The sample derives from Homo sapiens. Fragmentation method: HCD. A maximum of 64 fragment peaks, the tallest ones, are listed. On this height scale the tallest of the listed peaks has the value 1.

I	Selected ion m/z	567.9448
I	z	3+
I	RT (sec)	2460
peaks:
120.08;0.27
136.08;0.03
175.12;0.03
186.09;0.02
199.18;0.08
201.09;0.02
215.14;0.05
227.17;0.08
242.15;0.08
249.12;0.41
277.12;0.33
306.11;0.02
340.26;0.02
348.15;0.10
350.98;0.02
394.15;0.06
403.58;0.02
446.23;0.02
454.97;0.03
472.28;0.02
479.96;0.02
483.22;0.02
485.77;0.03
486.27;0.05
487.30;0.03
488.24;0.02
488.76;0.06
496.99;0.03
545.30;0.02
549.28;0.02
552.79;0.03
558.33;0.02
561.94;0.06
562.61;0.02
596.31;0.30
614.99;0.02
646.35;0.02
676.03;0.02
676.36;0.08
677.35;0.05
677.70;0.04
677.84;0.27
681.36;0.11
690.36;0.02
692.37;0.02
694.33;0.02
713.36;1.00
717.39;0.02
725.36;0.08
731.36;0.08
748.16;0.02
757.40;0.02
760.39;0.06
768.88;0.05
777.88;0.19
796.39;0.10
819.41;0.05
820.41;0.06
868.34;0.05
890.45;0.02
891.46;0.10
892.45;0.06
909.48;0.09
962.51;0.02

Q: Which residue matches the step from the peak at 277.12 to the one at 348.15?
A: The gap is 71.03, which matches alanine (A), residue mass 71.04.

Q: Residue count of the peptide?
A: 15 residues in total.

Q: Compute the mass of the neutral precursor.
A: A neutral mass of 1700.813 Da follows from (m/z − 1.00728) × 3.

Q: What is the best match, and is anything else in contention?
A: {"FEAYSAAALQEAM[Oxidation]KR": "near certain, 99%"}

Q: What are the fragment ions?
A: 713.36 = y13^2+, 249.12 = a2, 277.12 = b2, 596.31 = y11^2+, 677.84 = y12^2+, 120.08 = imm(F), 777.88 = y14^2+, 681.36 = y13-CH4SO^2+, 348.15 = b3, 891.46 = y7, 242.15 = LQ internal, 561.94 = parent-H2O^3+, 768.88 = y14-H2O^2+, 136.08 = imm(Y), 552.79 = y10^2+, 175.12 = y1, 962.51 = y8, 201.09 = EA internal

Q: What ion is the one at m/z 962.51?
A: Identity of m/z 962.51: y8 - the last 8 residues (ALQEAMKR), charge 1+.

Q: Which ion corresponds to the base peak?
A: The peak at m/z 713.36 belongs to y13^2+, i.e. the last 13 residues (AYSAAALQEAMKR), charge 2+.